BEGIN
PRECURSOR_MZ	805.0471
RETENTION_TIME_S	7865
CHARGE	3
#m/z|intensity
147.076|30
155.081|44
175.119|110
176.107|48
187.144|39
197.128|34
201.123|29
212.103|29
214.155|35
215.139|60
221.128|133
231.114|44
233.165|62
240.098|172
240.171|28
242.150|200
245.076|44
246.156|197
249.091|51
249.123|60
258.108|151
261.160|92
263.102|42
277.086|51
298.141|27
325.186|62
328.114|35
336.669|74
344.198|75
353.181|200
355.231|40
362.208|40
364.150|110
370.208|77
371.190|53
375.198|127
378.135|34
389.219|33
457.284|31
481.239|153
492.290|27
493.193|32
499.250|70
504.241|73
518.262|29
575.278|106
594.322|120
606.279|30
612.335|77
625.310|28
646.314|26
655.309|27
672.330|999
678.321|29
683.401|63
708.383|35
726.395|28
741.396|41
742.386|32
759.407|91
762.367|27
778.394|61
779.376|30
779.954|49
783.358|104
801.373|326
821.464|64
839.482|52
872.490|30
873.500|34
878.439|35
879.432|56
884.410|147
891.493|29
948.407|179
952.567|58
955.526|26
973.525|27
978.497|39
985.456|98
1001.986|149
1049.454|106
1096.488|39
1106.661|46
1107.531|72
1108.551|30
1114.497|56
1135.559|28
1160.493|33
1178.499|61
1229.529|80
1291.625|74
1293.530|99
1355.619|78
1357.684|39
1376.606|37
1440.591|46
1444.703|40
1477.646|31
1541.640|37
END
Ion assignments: y1 +R (175.119) | y2 +A (246.156) | y3 +E (375.198) | y4 +E (504.241) | y5 +A (575.278) | y6 +P (672.330) | y6(2+) (336.669) | y7 +E (801.373) | y8 +M[+15.9949] (948.407) | y9 +T (1049.454) | y10 +E (1178.499) | y11 +D (1293.530) | y12 +F (1440.591) | y13 +T (1541.640) | b2 +EQ (258.108) | b3 +L (371.190) | b4 +Q (499.250) | b5 +I (612.335) | b6 +F (759.407) | b7 +L (872.490) | b8 +T (973.525) | y6-17 (655.309) | y7-18 (783.358) | y8-64 (884.410) | y9-64 (985.456) | y10-64 (1114.497) | y10-18 (1160.493) | y11-64 (1229.529) | y13-64 (1477.646) | b2-18 (240.098) | b3-18 (353.181) | b4-18 (481.239) | b5-18 (594.322) | b6-18 (741.396) | b8-18 (955.526) | LT-28 internal (187.144) | LT-18 internal (197.128) | QL-28 internal (214.155) | LT internal (215.139) | TF-28 internal (221.128) | TF-18 internal (231.114) | IF-28 internal (233.165) | QL internal (242.150) | DE internal (245.076) | TM[+15.9949] internal (249.091) | TF internal (249.123) | IF internal (261.160) | FD internal (263.102) | M[+15.9949]E internal (277.086) | EPA internal (298.141) | FLT-18 internal (344.198) | LQI internal (355.231) | FLT internal (362.208) | TFD internal (364.150) | QLQ internal (370.208) | ETM[+15.9949] internal (378.135) | QIF internal (389.219) | TFDE internal (493.193)
Putative peptide: EQLQIFLTFDETM[+15.9949]EPAEEAR
How sure: confident, 99%
Mods: oxidation on M13
Chemical formula: C105H161N25O38S
Theoretical neutral mass: 2412.1155 Da
Mass error: +1.6 ppm
Intensity explained: 76%
Source protein: DNA-directed RNA polymerase subunit alpha (rpoA, Q6MJ36)
Organism: Bdellovibrio bacteriovorus
Measured neutral mass: 2412.119 Da
Order not shown by the fragments: E1-Q2

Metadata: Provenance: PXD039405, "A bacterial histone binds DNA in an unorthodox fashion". Sample details: organism: Bdellovibrio bacteriovorus; material: cells; extract: whole cell extract; method: Q Exactive, HCD, 120 min gradient. The proteins had been digested by trypsin. Fragment ions were generated by HCD.